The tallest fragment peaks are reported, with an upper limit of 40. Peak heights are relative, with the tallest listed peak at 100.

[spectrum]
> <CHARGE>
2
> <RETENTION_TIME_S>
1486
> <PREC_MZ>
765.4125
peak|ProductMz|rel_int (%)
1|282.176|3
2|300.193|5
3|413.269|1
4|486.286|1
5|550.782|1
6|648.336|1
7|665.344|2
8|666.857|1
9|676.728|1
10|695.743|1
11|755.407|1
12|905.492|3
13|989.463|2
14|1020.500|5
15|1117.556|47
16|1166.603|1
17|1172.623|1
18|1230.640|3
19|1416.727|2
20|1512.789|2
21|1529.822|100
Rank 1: ISVIPDEYVRPNK
Certainty: very high
Monoisotopic mass: 1528.8249 Da
Bonds covered: 7 of 12
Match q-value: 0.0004
Source protein: RRM domain-containing protein (PDIGIT_LOCUS5572, A0A9W4UCN5)
Taxon: Periconia digitata
Order not fixed by the main ion series: E7-R10, P11-K13
Matched peaks:
- 282.176: b3-H2O
- 300.193: b3
- 413.269: b4
- 550.782: y9-NH3^2
- 665.344: y11^2
- 905.492: y7
- 1020.500: y8
- 1117.556: y9
- 1172.623: b10
- 1230.640: y10
- 1416.727: y12
- 1529.822: parent

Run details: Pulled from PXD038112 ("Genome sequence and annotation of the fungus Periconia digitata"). The biological source of the sample is Periconia digitata. Sample details: strain: Y3 (CNCM I-4278); material: mycelium. The peptides result from digestion with trypsin. The mass spectrometer used for acquisition was timsTOF Pro.